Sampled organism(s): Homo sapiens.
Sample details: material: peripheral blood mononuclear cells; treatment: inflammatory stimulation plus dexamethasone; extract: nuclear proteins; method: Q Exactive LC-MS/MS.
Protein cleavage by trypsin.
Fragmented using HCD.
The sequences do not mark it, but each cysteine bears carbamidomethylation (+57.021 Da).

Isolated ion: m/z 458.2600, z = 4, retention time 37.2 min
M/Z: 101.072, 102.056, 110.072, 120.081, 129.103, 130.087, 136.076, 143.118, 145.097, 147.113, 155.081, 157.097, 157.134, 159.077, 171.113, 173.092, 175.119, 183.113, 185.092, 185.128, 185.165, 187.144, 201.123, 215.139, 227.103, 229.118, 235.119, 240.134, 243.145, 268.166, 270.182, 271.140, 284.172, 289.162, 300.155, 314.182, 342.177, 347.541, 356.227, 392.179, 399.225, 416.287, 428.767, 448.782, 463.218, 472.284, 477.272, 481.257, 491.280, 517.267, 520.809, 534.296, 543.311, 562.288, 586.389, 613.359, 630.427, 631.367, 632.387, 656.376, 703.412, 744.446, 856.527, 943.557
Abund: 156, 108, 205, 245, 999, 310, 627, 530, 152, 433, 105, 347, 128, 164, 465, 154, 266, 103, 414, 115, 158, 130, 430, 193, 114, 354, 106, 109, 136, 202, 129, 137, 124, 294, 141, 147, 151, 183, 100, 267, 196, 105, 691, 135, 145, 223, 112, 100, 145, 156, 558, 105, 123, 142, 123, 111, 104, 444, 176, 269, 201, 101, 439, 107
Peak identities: y1 +K (147.113); y5 (630.427); y7 +PE (856.527); y7²⁺ (428.767); y8 +S (943.557); y8²⁺ (472.284); y9²⁺ +P (520.809); y9³⁺ (347.541); b2 +VA (171.113); b3 +V (270.182); b4 +E (399.225); b5 +Y (562.288); y1-H2O (129.103); y1-NH3 (130.087); a2 (143.118); a5 (534.296); internal AVE (300.155); internal VQK (356.227); internal VEY (392.179); internal AVEY (463.218); imm Q (101.072); imm E (102.056); imm Y (136.076)
Peptide call: VAVEYLDPSPEVQKKK, 0.90
Intensity explained: 49%
Cleavages seen: 9 of 15
From protein: Mitotic checkpoint protein BUB3 (BUB3, O43684)
Species: Homo sapiens
Precursor neutral mass: 1829.011 Da
Order not fixed by the main ion series: V1-A2, L6-D7, P10-E11, V12-K15